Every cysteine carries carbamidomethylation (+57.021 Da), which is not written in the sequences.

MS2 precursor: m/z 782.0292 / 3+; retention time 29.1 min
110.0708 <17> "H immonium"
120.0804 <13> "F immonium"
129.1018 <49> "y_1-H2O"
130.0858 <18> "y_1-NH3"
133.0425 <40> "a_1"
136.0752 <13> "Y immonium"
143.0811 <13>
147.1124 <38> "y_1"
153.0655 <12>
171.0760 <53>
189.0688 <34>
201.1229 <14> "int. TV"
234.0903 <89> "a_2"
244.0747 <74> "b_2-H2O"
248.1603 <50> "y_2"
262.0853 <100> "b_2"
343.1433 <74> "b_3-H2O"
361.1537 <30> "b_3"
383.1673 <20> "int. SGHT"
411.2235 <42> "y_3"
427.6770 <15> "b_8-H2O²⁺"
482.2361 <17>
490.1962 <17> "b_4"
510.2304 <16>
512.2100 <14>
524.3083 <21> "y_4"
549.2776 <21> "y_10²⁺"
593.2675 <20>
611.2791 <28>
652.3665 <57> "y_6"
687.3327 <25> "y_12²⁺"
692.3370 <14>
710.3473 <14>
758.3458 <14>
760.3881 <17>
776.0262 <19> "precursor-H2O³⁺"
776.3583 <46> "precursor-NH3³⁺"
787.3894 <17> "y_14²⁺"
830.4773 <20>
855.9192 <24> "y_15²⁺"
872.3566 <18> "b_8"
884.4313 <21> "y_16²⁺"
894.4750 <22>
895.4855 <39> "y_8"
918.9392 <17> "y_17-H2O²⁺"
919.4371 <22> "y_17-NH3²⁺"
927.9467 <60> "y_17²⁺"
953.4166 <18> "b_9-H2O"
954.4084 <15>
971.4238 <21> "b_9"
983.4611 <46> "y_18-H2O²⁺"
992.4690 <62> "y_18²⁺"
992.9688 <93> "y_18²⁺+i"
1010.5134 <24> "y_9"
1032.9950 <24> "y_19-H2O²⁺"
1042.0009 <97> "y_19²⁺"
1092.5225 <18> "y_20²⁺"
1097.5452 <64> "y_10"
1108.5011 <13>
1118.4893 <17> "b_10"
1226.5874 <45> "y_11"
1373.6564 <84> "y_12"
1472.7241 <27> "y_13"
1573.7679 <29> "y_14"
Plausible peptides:
1. CTVESGHTVFESDDKGALYTK (99%)
Error: -1.3 ppm | Cleavages seen: 18 of 20 | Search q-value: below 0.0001 | From protein: Cell surface protein (CUC04_06505, A0A2G9II70) | Neutral mass: 2343.066 Da | Stretches of unproven order: D14-K15, G16-A17

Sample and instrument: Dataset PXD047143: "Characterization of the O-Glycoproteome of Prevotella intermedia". The biological material was derived from Prevotella intermedia ATCC 25611 = DSM 20706. Conditions of this sample: strain: ATCC 25611. Peptides were generated by digestion with trypsin. Data acquired on Orbitrap Fusion Lumos.